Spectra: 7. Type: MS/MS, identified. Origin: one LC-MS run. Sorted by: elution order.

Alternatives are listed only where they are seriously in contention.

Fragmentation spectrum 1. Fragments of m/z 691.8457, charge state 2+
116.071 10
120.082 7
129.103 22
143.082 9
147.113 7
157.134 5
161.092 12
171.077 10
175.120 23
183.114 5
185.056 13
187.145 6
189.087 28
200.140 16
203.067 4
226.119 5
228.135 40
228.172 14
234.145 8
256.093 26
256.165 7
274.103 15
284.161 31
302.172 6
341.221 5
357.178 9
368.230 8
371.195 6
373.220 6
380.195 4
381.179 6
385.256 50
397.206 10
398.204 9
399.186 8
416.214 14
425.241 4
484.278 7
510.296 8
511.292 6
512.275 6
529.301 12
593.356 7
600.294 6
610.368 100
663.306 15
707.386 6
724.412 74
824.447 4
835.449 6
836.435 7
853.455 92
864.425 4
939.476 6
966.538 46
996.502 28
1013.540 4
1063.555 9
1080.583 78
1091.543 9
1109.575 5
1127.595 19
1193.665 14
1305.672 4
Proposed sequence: DSALGDQSVIYSK
Assignment confidence: 90%
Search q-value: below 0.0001
Fragment annotation:
116.071 10 unknown
120.082 7 unknown
129.103 22 y1-H2O
143.082 9 unknown
147.113 7 y1
157.134 5 unknown
161.092 12 unknown
171.077 10 unknown
175.120 23 unknown
183.114 5 unknown
185.056 13 b2-H2O
187.145 6 unknown
189.087 28 unknown
200.140 16 unknown
203.067 4 b2
226.119 5 unknown
228.135 40 unknown
228.172 14 unknown
234.145 8 y2
256.093 26 b3-H2O
256.165 7 unknown
274.103 15 b3
284.161 31 unknown
302.172 6 unknown
341.221 5 unknown
357.178 9 unknown
368.230 8 unknown
371.195 6 unknown
373.220 6 unknown
380.195 4 unknown
381.179 6 unknown
385.256 50 unknown
397.206 10 y3
398.204 9 unknown
399.186 8 unknown
416.214 14 unknown
425.241 4 unknown
484.278 7 unknown
510.296 8 y4
511.292 6 unknown
512.275 6 unknown
529.301 12 unknown
593.356 7 unknown
600.294 6 unknown
610.368 100 unknown
663.306 15 unknown
707.386 6 unknown
724.412 74 unknown
824.447 4 y7
835.449 6 unknown
836.435 7 unknown
853.455 92 unknown
864.425 4 unknown
939.476 6 y8
966.538 46 unknown
996.502 28 y9
1013.540 4 unknown
1063.555 9 unknown
1080.583 78 unknown
1091.543 9 unknown
1109.575 5 y10
1127.595 19 unknown
1193.665 14 unknown
1305.672 4 unknown

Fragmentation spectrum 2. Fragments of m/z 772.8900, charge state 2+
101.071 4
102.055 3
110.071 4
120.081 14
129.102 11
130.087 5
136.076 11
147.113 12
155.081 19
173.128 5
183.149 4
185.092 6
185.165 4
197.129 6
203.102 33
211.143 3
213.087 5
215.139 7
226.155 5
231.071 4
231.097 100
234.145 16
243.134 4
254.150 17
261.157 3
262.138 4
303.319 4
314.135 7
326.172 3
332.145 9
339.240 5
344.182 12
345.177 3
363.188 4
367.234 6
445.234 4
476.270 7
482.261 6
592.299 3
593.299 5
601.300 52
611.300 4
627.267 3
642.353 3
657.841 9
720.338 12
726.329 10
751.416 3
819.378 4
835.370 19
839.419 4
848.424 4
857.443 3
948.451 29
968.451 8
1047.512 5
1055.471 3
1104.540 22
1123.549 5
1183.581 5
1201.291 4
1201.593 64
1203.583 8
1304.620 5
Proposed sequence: TELPGVLDEDLESK
Assignment confidence: 99%
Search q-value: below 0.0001
Fragment annotation:
101.071 4 unknown
102.055 3 E immonium
110.071 4 unknown
120.081 14 unknown
129.102 11 y1-H2O
130.087 5 y1-NH3
136.076 11 unknown
147.113 12 y1
155.081 19 internal PG
173.128 5 unknown
183.149 4 internal LP-CO
185.092 6 unknown
185.165 4 unknown
197.129 6 unknown
203.102 33 a2
211.143 3 internal LP
213.087 5 b2-H2O
215.139 7 internal EL-CO
226.155 5 unknown
231.071 4 unknown
231.097 100 b2
234.145 16 y2
243.134 4 internal EL
254.150 17 internal PGV
261.157 3 unknown
262.138 4 unknown
303.319 4 unknown
314.135 7 unknown
326.172 3 b3-H2O
332.145 9 unknown
339.240 5 unknown
344.182 12 b3
345.177 3 y3-H2O
363.188 4 y3
367.234 6 internal LPGV
445.234 4 unknown
476.270 7 y4
482.261 6 internal PGVLD
592.299 3 y11-H2O^2+
593.299 5 unknown
601.300 52 y11^2+
611.300 4 internal PGVLDE
627.267 3 unknown
642.353 3 unknown
657.841 9 y12^2+
720.338 12 y6
726.329 10 unknown
751.416 3 unknown
819.378 4 unknown
835.370 19 y7
839.419 4 unknown
848.424 4 unknown
857.443 3 unknown
948.451 29 y8
968.451 8 unknown
1047.512 5 y9
1055.471 3 unknown
1104.540 22 y10
1123.549 5 unknown
1183.581 5 y11-H2O
1201.291 4 unknown
1201.593 64 y11
1203.583 8 unknown
1304.620 5 unknown

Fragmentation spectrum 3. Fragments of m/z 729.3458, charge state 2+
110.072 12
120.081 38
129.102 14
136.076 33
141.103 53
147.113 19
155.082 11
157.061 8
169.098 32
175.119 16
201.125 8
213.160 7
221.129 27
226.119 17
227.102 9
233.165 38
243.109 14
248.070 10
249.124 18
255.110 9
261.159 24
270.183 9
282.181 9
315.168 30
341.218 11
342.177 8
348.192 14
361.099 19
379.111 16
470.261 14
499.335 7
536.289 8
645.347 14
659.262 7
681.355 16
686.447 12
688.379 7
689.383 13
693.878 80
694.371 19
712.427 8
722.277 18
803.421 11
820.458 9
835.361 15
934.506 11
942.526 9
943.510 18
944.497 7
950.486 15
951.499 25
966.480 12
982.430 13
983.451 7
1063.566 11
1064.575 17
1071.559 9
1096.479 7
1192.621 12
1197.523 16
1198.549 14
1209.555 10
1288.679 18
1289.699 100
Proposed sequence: LFTNFLTDEDDK
Assignment confidence: 99%
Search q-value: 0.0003
Fragment annotation:
110.072 12 unknown
120.081 38 F immonium
129.102 14 y1-H2O
136.076 33 unknown
141.103 53 unknown
147.113 19 y1
155.082 11 unknown
157.061 8 unknown
169.098 32 unknown
175.119 16 unknown
201.125 8 unknown
213.160 7 unknown
221.129 27 unknown
226.119 17 unknown
227.102 9 unknown
233.165 38 a2
243.109 14 unknown
248.070 10 unknown
249.124 18 unknown
255.110 9 unknown
261.159 24 b2
270.183 9 unknown
282.181 9 unknown
315.168 30 unknown
341.218 11 unknown
342.177 8 unknown
348.192 14 unknown
361.099 19 unknown
379.111 16 unknown
470.261 14 unknown
499.335 7 unknown
536.289 8 unknown
645.347 14 unknown
659.262 7 unknown
681.355 16 unknown
686.447 12 unknown
688.379 7 unknown
689.383 13 unknown
693.878 80 unknown
694.371 19 unknown
712.427 8 unknown
722.277 18 y6
803.421 11 unknown
820.458 9 unknown
835.361 15 y7
934.506 11 unknown
942.526 9 unknown
943.510 18 unknown
944.497 7 unknown
950.486 15 unknown
951.499 25 unknown
966.480 12 unknown
982.430 13 y8
983.451 7 unknown
1063.566 11 unknown
1064.575 17 unknown
1071.559 9 unknown
1096.479 7 y9
1192.621 12 unknown
1197.523 16 y10
1198.549 14 unknown
1209.555 10 unknown
1288.679 18 unknown
1289.699 100 unknown

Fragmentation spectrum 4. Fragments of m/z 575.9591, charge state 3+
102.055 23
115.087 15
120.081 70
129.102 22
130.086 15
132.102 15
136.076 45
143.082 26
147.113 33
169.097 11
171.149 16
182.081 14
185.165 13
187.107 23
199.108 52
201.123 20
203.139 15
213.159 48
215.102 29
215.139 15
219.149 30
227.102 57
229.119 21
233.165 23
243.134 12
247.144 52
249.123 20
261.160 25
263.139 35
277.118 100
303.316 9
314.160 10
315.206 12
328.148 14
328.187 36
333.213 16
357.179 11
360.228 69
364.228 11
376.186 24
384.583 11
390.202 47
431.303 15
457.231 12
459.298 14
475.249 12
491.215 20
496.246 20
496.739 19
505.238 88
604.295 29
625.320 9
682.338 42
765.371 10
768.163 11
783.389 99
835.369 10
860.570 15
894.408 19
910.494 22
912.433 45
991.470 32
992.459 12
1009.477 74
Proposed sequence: VDIFEIPETGEYSVK
Assignment confidence: 99%
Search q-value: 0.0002
Fragment annotation:
102.055 23 E immonium
115.087 15 unknown
120.081 70 F immonium
129.102 22 y1-H2O
130.086 15 y1-NH3
132.102 15 unknown
136.076 45 Y immonium
143.082 26 unknown
147.113 33 y1
169.097 11 unknown
171.149 16 unknown
182.081 14 unknown
185.165 13 unknown
187.107 23 a2
199.108 52 internal PE-CO
201.123 20 internal DI-CO
203.139 15 unknown
213.159 48 unknown
215.102 29 b2
215.139 15 internal EI-CO
219.149 30 unknown
227.102 57 internal PE
229.119 21 internal DI
233.165 23 internal IF-CO
243.134 12 internal EI
247.144 52 unknown
249.123 20 internal FE-CO
261.160 25 internal IF
263.139 35 unknown
277.118 100 internal FE
303.316 9 unknown
314.160 10 unknown
315.206 12 y3-H2O
328.148 14 internal PET
328.187 36 b3
333.213 16 y3
357.179 11 unknown
360.228 69 unknown
364.228 11 unknown
376.186 24 internal DIF
384.583 11 unknown
390.202 47 internal IFE
431.303 15 unknown
457.231 12 unknown
459.298 14 unknown
475.249 12 b4
491.215 20 unknown
496.246 20 y9-H2O^2+
496.739 19 y9-NH3^2+
505.238 88 y9^2+
604.295 29 b5
625.320 9 y5
682.338 42 y6
765.371 10 y7-H2O
768.163 11 unknown
783.389 99 y7
835.369 10 unknown
860.570 15 unknown
894.408 19 y8-H2O
910.494 22 unknown
912.433 45 y8
991.470 32 y9-H2O
992.459 12 y9-NH3
1009.477 74 y9

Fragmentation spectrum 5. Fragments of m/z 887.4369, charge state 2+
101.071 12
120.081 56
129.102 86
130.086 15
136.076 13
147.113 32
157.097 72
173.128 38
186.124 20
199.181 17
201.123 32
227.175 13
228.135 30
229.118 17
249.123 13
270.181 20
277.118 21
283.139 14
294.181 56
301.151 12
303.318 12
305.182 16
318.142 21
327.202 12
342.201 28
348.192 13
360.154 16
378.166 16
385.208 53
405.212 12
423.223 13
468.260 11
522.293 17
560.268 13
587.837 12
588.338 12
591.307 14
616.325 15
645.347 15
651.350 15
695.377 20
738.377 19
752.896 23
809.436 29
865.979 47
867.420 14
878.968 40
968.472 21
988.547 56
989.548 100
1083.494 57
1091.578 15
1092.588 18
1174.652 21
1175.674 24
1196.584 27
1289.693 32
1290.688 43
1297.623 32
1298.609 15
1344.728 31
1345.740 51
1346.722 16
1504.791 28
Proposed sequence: SIFETIDTEFSQASAK
Assignment confidence: 99%
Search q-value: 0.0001
Fragment annotation:
101.071 12 Q immonium
120.081 56 F immonium
129.102 86 y1-H2O
130.086 15 y1-NH3
136.076 13 unknown
147.113 32 y1
157.097 72 unknown
173.128 38 a2
186.124 20 unknown
199.181 17 unknown
201.123 32 b2
227.175 13 unknown
228.135 30 unknown
229.118 17 unknown
249.123 13 unknown
270.181 20 unknown
277.118 21 unknown
283.139 14 unknown
294.181 56 unknown
301.151 12 unknown
303.318 12 unknown
305.182 16 y3
318.142 21 unknown
327.202 12 unknown
342.201 28 unknown
348.192 13 b3
360.154 16 internal FET-H2O
378.166 16 internal FET
385.208 53 unknown
405.212 12 unknown
423.223 13 unknown
468.260 11 unknown
522.293 17 unknown
560.268 13 b5-H2O
587.837 12 unknown
588.338 12 unknown
591.307 14 y6
616.325 15 unknown
645.347 15 unknown
651.350 15 unknown
695.377 20 unknown
738.377 19 y7
752.896 23 unknown
809.436 29 unknown
865.979 47 unknown
867.420 14 y8
878.968 40 unknown
968.472 21 y9
988.547 56 unknown
989.548 100 unknown
1083.494 57 y10
1091.578 15 unknown
1092.588 18 unknown
1174.652 21 unknown
1175.674 24 unknown
1196.584 27 y11
1289.693 32 unknown
1290.688 43 unknown
1297.623 32 y12
1298.609 15 unknown
1344.728 31 unknown
1345.740 51 unknown
1346.722 16 unknown
1504.791 28 unknown

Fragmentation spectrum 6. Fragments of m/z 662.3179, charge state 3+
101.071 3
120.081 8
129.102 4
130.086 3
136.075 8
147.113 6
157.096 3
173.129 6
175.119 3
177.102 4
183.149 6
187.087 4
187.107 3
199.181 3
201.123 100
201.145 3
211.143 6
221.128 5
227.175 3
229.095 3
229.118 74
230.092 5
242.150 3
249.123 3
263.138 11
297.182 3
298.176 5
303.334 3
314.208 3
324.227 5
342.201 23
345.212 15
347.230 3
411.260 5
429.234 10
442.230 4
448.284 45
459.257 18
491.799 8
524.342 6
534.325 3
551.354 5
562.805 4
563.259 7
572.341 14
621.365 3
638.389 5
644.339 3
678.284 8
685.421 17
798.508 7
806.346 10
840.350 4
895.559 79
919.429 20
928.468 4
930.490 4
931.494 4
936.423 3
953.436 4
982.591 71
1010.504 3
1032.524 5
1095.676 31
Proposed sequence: TFDQYANLILQDC(cam)VER
Assignment confidence: 90%
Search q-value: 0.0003
Fragment annotation:
101.071 3 Q immonium
120.081 8 F immonium
129.102 4 unknown
130.086 3 unknown
136.075 8 Y immonium
147.113 6 unknown
157.096 3 unknown
173.129 6 unknown
175.119 3 y1
177.102 4 unknown
183.149 6 unknown
187.087 4 unknown
187.107 3 unknown
199.181 3 unknown
201.123 100 unknown
201.145 3 unknown
211.143 6 unknown
221.128 5 a2
227.175 3 unknown
229.095 3 unknown
229.118 74 unknown
230.092 5 unknown
242.150 3 unknown
249.123 3 b2
263.138 11 unknown
297.182 3 unknown
298.176 5 unknown
303.334 3 unknown
314.208 3 unknown
324.227 5 unknown
342.201 23 unknown
345.212 15 unknown
347.230 3 unknown
411.260 5 unknown
429.234 10 unknown
442.230 4 unknown
448.284 45 unknown
459.257 18 unknown
491.799 8 unknown
524.342 6 unknown
534.325 3 unknown
551.354 5 unknown
562.805 4 unknown
563.259 7 y4
572.341 14 unknown
621.365 3 unknown
638.389 5 unknown
644.339 3 unknown
678.284 8 y5
685.421 17 unknown
798.508 7 unknown
806.346 10 y6
840.350 4 b7
895.559 79 unknown
919.429 20 y7
928.468 4 unknown
930.490 4 unknown
931.494 4 unknown
936.423 3 unknown
953.436 4 b8
982.591 71 unknown
1010.504 3 unknown
1032.524 5 unknown
1095.676 31 unknown
Further peaks fit a co-eluting peptide: DIISPLLLNPTK, charge 2, m/z 662.40; its peaks: y1 147.113, b2 229.118, b3 342.201, y3 345.212, b4 429.234, y4 459.257, y5 572.341, y6 685.421, y7 798.508, y8 895.559, y9 982.591, y10 1095.676

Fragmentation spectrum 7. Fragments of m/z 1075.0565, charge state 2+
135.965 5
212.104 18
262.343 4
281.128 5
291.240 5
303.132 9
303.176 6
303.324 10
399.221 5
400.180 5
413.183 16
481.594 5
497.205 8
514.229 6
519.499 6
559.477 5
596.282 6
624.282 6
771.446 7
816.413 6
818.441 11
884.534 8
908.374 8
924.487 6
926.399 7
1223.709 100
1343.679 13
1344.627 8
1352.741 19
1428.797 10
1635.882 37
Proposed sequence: TSNPNPWEPELLNQLIQR
Assignment confidence: 90%
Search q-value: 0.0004
Fragment annotation:
135.965 5 unknown
212.104 18 internal NP
262.343 4 unknown
281.128 5 unknown
291.240 5 unknown
303.132 9 b3
303.176 6 y2
303.324 10 unknown
399.221 5 unknown
400.180 5 b4
413.183 16 internal PWE
481.594 5 unknown
497.205 8 b5-NH3
514.229 6 b5
519.499 6 unknown
559.477 5 unknown
596.282 6 unknown
624.282 6 unknown
771.446 7 y6
816.413 6 unknown
818.441 11 y13^2+
884.534 8 y7
908.374 8 b8-H2O
924.487 6 unknown
926.399 7 b8
1223.709 100 y10
1343.679 13 unknown
1344.627 8 unknown
1352.741 19 y11
1428.797 10 unknown
1635.882 37 y13

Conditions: The protein sample was treated with trypsin for digestion. Fragmentation by HCD.